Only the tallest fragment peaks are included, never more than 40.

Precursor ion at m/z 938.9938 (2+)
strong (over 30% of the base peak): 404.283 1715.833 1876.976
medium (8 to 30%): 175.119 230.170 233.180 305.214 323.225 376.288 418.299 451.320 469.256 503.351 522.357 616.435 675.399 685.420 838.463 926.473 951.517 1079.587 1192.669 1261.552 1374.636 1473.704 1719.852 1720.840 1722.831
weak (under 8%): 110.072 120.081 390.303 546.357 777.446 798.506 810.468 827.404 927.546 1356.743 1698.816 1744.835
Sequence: [TMTpro]-VVIGM[Dioxidation]DVAASEFFR
Match probability: 0.85
Modified residues: a TMTpro tag on the N-terminus and dioxidation on M5
Chemical formula: C78[13C]7H134N18[15N]2O25S
Theoretical neutral mass: 1875.9725 Da
Mass error: +0.3 ppm
Matched intensity: 48%
Taxon: Python bivittatus
Precursor neutral mass: 1875.973 Da
Matched peaks: imm(F) at 120.081, y(1) at 175.119, whole tag at 305.214, a(1) at 376.288, b(1) at 404.283, y(3) at 469.256, b(2) at 503.351, b(3) at 616.435, y(7) at 827.404, y(8) at 926.473, b(6) at 951.517, y(11) at 1261.552, y(12) at 1374.636, y(13) at 1473.704, prec at 1876.976

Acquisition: The sample material stems from Python bivittatus. Sample conditions: material: heart ventricle tissue; mixed: pooled feeding timepoints (TMT multiplex). The digest was prepared with trypsin. The data come from Q Exactive HF-X. These are deconvoluted peaks, so an ion of higher charge, the precursor included, can appear at its 1+ m/z.